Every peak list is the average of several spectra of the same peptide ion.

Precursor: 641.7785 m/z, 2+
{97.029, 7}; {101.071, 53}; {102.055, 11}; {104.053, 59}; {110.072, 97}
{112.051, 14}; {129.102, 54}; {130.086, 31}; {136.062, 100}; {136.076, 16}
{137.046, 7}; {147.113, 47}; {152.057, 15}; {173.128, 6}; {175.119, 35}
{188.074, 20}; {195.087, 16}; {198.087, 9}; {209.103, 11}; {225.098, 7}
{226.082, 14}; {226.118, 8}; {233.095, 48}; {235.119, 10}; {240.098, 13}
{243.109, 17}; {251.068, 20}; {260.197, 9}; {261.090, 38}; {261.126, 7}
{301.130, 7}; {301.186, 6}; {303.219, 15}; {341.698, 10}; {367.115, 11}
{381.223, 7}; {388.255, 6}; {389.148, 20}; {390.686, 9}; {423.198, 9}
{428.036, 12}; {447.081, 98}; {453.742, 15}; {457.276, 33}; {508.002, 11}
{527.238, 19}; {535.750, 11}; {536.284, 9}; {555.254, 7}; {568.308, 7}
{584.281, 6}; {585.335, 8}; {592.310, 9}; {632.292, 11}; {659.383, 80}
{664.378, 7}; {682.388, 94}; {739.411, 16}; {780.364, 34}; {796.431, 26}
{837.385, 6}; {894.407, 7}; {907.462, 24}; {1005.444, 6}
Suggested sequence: MEQNPQS[+79.9663]QLK, near certain, 99%
Mods: phosphorylation on S7
Molecular formula: C49H84N15O21PS
Calculated mass: 1281.5425 Da
Bonds covered: 7 of 9
Protein: RNA polymerase sigma factor RpoD (rpoD, P00579)
Protein positions: 1-10
Order not shown by the fragments: M1-E2, P5-Q6
Labelled peaks: 682.388 = y(6)-H3PO4+, 104.053 = immonium M, 129.102 = y(1)-H2O+, 101.071 = immonium Q, 233.095 = a(2)+, 147.113 = y(1)+, 261.090 = b(2)+, 780.364 = y(6)+, 457.276 = y(4)-H3PO4+, 130.086 = y(1)-NH3+, 796.431 = y(7)-H3PO4+, 389.148 = b(3)+, 102.055 = immonium E, 341.698 = y(6)-H3PO4++, 260.197 = y(2)+, 390.686 = y(6)++, 585.335 = y(5)-H3PO4+, 555.254 = y(4)+, 894.407 = y(7)+, 1005.444 = y(8)-NH3+, 388.255 = y(3)+

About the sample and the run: This one is from Escherichia coli. Method used for fragmentation: HCD.